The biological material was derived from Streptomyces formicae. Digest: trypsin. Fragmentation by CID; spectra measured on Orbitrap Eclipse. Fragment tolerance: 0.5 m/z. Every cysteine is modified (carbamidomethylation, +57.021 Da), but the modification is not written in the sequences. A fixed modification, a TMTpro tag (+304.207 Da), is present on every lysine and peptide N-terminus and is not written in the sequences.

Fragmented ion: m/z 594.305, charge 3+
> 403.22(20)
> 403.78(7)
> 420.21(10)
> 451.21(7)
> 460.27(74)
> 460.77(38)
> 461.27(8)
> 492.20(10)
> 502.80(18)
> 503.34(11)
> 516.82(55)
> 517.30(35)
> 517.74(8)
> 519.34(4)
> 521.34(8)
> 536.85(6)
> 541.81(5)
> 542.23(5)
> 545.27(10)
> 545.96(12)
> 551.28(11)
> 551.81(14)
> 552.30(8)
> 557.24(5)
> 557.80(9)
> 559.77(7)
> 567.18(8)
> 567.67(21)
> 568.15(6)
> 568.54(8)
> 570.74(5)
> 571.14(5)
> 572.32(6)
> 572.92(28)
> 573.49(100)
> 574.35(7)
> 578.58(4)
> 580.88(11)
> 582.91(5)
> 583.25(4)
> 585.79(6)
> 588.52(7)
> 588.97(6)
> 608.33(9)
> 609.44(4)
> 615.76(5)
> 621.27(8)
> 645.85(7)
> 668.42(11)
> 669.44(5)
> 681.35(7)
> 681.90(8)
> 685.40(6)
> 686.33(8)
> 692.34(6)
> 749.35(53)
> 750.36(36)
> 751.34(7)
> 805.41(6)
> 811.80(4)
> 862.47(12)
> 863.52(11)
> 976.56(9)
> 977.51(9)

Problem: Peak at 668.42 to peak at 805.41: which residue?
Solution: The separation is 136.99, consistent with histidine (H) at residue mass 137.06.

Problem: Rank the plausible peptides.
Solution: {"DFTHNIGAEIM(ox)GR": "99%"}

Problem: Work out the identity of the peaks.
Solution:
403.22 b4^2+
420.21 b1
460.27 b5^2+
492.20 y4
516.82 b6^2+
545.27 b7^2+
567.18 b2
580.88 b8^2+
621.27 y5
668.42 b3
669.44 b3 isotope
681.35 y12^2+
692.34 y6
749.35 y7
805.41 b4
862.47 y8
976.56 y9

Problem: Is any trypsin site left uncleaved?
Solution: No site was missed.

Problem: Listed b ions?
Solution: b1, b2, b3, b4, b5, b6, b7 and b8.

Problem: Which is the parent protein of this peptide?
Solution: Bifunctional deaminase-reductase domain protein (KY5_0220, A0A291Q165), residues 66 to 78.